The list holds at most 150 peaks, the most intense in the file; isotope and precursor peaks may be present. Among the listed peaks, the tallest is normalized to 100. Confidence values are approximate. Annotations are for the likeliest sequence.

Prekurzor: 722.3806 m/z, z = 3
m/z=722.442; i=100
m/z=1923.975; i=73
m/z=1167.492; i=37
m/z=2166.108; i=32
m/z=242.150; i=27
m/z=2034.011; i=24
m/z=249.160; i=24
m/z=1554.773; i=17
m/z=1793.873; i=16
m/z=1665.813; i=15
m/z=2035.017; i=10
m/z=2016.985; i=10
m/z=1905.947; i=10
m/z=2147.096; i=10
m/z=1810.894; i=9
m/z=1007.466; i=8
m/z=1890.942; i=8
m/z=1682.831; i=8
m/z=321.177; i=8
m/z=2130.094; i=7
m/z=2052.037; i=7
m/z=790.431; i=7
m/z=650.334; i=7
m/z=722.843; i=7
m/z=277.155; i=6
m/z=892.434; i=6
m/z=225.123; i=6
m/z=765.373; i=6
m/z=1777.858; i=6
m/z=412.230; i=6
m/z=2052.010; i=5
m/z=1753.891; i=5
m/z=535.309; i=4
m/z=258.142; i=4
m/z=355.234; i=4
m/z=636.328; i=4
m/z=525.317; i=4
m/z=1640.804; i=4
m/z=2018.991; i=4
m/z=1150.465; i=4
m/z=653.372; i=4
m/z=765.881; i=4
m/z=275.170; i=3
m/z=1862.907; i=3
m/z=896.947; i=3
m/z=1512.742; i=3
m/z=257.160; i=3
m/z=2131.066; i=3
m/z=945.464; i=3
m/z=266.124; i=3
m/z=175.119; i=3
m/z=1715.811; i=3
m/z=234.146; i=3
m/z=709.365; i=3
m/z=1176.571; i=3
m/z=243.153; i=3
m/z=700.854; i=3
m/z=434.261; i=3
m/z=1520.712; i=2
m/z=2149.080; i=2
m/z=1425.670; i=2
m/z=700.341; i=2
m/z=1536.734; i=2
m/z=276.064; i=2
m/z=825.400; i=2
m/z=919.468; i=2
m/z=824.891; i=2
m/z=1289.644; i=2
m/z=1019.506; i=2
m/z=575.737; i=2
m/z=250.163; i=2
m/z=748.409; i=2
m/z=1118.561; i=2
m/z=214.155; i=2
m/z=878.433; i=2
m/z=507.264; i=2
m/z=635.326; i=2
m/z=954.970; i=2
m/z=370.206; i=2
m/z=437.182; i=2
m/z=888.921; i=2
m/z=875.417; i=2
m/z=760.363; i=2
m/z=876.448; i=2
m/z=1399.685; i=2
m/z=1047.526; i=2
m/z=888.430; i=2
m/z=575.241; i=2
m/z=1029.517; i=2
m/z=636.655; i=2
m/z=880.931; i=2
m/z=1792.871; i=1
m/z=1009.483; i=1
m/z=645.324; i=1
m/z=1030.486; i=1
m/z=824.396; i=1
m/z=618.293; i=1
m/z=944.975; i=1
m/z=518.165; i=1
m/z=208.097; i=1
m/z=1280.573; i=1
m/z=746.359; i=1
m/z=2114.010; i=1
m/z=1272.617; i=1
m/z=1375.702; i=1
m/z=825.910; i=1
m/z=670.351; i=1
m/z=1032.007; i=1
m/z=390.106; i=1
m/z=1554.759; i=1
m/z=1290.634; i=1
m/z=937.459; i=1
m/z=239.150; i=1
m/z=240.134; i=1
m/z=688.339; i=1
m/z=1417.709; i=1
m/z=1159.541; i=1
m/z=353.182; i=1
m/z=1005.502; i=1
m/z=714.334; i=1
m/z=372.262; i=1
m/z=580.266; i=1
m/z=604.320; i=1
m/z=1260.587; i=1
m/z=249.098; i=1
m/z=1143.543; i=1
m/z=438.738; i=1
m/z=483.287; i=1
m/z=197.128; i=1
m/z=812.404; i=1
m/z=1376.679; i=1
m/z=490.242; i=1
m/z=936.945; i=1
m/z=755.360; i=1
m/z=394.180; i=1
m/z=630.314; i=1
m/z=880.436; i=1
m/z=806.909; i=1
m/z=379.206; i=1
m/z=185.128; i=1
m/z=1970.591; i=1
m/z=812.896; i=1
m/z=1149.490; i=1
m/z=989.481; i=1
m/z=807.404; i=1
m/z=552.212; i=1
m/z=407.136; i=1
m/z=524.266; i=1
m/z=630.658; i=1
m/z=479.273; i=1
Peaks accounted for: a2 = 214.16; b2-NH3 = 225.12; b2 = 242.15; b2 iso1 = 243.15; y2-H2O = 257.16; y2-NH3 = 258.14; QH internal = 266.12; y2 = 275.17; b3 = 355.23; QLQ internal = 370.21; HQL internal = 379.21; QQH internal = 394.18; y3 = 412.23; b7 2+ = 438.74; b4 = 483.29; LQQH internal = 507.26; y8 2+ = 524.27; y4 = 525.32; y10-H2O 2+ = 636.33; y10 2+ = 645.32; y5 = 653.37; b11 2+ = 688.34; y11-NH3 2+ = 700.85; y11 2+ = 709.37; b6 = 748.41; y6 = 790.43; b13-NH3 2+ = 812.40; y14-H2O 2+ = 896.95; y7 = 919.47; b15-NH3 2+ = 937.46; y8-H2O = 1029.52; y8-NH3 = 1030.49; y8 = 1047.53; y9-NH3 = 1159.54; y9 = 1176.57; y10-NH3 = 1272.62; y10 = 1289.64; b11 = 1375.70; y11-H2O = 1399.69; y11 = 1417.71; b12 = 1512.74; y12 = 1554.77; b13 = 1640.80; y13-NH3 = 1665.81; y13 = 1682.83; b14 = 1753.89; y14-H2O = 1792.87; y14-NH3 = 1793.87; y14 = 1810.89; b15 = 1890.94; y15-H2O = 1905.95; y15 = 1923.98; b16 = 2018.99; y16-H2O = 2034.01; y16-H2O iso1 = 2035.02; y16 = 2052.04
Putative IDs:
1. IQLQQHQLEQEHQLHQK (prob. 0.99)
PTMs: none | Cleavages seen: 16 of 16 | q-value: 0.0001 | Neutral mass: 2164.120 Da

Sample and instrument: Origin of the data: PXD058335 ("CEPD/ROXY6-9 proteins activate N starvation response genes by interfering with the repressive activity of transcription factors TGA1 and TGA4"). The sample was taken from Arabidopsis thaliana. Sample conditions: strain: Col-0; material: root; treatment: biotin 150 µM, 1 h; extract: streptavidin pull-down of biotinylated proteins. Protease: trypsin. MS instrument: Q Exactive HF. Note that fragments of known charge are reported as if singly charged.